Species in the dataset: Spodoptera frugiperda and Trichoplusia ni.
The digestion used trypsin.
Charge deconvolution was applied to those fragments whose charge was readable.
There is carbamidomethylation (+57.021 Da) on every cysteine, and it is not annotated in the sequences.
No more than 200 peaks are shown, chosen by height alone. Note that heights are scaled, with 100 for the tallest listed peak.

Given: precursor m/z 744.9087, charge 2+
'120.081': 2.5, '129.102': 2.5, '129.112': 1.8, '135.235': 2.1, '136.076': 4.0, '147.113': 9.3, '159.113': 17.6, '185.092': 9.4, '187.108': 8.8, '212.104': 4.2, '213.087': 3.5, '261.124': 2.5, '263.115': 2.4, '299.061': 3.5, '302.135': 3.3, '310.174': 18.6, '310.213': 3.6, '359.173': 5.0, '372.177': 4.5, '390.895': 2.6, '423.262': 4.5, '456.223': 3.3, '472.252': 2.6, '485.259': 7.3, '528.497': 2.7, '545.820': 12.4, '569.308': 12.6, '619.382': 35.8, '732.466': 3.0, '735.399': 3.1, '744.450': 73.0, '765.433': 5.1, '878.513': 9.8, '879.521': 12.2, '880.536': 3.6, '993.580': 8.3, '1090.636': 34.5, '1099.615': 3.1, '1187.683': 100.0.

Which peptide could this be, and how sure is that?
SVDPPNFIPVIYK, probability 99%

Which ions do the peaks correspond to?
y1 +K at 147.113 | y2 +Y at 310.174 | y3 +I at 423.262 | y5 +PV at 619.382 | y6 +I at 732.466 | y7 +F at 879.521 | y8 +N at 993.580 | y9 +P at 1090.636 | y9(2+) at 545.820 | y10 +P at 1187.683 | b2 +SV at 187.108 | b3 +D at 302.135 | y1-H2O at 129.102 | a2 at 159.113 | int(DP-CO) at 185.092 | int(PN) at 212.104 | int(DP) at 213.087 | int(IPV) at 310.213 | int(PNF) at 359.173 | int(PPNF) at 456.223 | int(PNFI) at 472.252 | int(PPNFI) at 569.308 | imm. F at 120.081 | imm. Y at 136.076

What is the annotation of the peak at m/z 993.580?
The ion y8 gives the peak at m/z 993.580; it corresponds to the last 8 residues (NFIPVIYK), charge 1+.

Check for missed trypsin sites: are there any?
Count: 0.